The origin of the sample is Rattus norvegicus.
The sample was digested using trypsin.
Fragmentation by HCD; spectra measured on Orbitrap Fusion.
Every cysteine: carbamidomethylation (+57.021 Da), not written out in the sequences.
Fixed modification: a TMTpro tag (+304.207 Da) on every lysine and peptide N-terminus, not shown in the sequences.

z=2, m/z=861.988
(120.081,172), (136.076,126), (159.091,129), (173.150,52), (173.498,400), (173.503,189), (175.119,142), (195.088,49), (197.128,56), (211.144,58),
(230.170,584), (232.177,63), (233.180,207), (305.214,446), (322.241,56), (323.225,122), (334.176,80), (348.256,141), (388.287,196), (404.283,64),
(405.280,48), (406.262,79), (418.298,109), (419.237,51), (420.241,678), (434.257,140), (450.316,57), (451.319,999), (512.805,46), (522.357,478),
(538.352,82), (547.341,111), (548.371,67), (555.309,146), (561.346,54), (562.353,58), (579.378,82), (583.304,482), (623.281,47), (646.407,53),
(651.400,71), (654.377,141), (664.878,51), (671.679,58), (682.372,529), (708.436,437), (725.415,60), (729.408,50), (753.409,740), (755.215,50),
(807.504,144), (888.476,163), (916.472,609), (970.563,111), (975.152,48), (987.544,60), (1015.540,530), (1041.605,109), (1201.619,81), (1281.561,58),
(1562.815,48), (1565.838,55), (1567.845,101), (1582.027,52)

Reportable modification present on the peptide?
Modifications to report: none.

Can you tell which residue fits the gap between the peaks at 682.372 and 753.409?
The interval measures 71.037 and matches alanine (A), residue mass 71.037.

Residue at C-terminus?
That is lysine (K).

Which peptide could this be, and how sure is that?
DYVAYVWAK (99%)

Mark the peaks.
imm. Y at 136.076, imm. W at 159.091, tag ion at 305.214, internal YVA at 334.176, b1 at 420.241, y1 at 451.319, y2 at 522.357, a2 at 555.309, b2 at 583.304, a3 at 654.377, b3 at 682.372, y3 at 708.436, a4 at 725.415, b4 at 753.409, y4 at 807.504, a5 at 888.476, b5 at 916.472, y5 at 970.563, a6 at 987.544, b6 at 1015.540, y6 at 1041.605, b7 at 1201.619

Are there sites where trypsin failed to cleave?
None.